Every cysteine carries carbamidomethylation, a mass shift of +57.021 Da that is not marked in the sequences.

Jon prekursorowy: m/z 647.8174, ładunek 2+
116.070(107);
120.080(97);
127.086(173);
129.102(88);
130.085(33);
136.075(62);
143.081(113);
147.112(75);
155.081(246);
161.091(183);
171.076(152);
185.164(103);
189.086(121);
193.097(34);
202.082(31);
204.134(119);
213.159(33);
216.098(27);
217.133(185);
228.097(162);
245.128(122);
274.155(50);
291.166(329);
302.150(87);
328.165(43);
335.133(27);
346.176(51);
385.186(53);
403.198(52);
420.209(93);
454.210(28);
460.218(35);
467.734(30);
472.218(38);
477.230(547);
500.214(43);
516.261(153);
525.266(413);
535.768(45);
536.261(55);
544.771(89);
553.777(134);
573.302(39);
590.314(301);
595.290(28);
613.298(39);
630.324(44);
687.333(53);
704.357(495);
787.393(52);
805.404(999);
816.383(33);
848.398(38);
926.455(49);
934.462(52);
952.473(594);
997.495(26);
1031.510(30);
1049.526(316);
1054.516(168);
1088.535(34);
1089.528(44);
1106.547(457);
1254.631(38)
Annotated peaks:
147.112 y1
204.134 y2
291.166 y3
420.209 y4
477.230 y5
590.314 y6
704.357 y7
805.404 y8
952.473 y9
1049.526 y10
525.266 y10 2+
1106.547 y11
553.777 y11 2+
189.086 b2
129.102 y1-H2O
130.085 y1-NH3
687.333 y7-NH3
787.393 y8-H2O
934.462 y9-H2O
467.734 y9-H2O 2+
1031.510 y10-H2O
516.261 y10-H2O 2+
1088.535 y11-H2O
1089.528 y11-NH3
544.771 y11-H2O 2+
595.290 y12-H2O 2+
171.076 b2-H2O
228.097 b3-H2O
472.218 b5-H2O
161.091 a2
127.086 internal GP-CO
155.081 internal GP
216.098 internal TN
217.133 internal PF-CO
245.128 internal PF
302.150 internal GPF
328.165 internal PFT-H2O
346.176 internal PFT
403.198 internal TGPF
460.218 internal PFTN
573.302 internal PFTNI
630.324 internal PFTNIG
120.080 imm F
First choice: STGPFTNIGESGK
Probability: 0.99
Calculated mass: 1293.6201 Da
Precursor error: +0.1 ppm
Intensity explained: 86%
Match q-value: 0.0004
Observed mass: 1293.620 Da

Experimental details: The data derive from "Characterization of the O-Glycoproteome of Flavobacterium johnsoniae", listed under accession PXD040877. Organism of origin: Flavobacterium johnsoniae UW101. Experimental condition: strain: UW101; extract: SDS-PAGE gel bands, trypsin digest. Peptides were generated by digestion with trypsin. Note that the instrument was Orbitrap Fusion Lumos.